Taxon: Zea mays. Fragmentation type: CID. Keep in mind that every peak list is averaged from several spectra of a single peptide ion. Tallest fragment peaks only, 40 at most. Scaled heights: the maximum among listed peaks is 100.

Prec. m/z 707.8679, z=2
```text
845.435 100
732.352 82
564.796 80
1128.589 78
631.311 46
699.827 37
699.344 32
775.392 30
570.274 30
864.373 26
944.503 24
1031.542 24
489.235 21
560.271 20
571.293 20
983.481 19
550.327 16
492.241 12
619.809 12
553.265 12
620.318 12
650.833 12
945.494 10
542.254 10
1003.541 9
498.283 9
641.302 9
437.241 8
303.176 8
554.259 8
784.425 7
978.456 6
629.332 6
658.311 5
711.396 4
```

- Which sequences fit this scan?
  TGQPSVLTAAAN[+0.9840]GAR
Conf.: 0.99

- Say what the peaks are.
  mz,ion
303.18,y3
489.24,y5
498.28,PSVLT internal
560.27,y6
564.80,y12^2+
570.27,b6
620.32,y13-17^2+
631.31,y7
699.34,parent-17^2+
732.35,y8
845.44,y9
944.50,y10
945.49,y10 isotope
1031.54,y11
1128.59,y12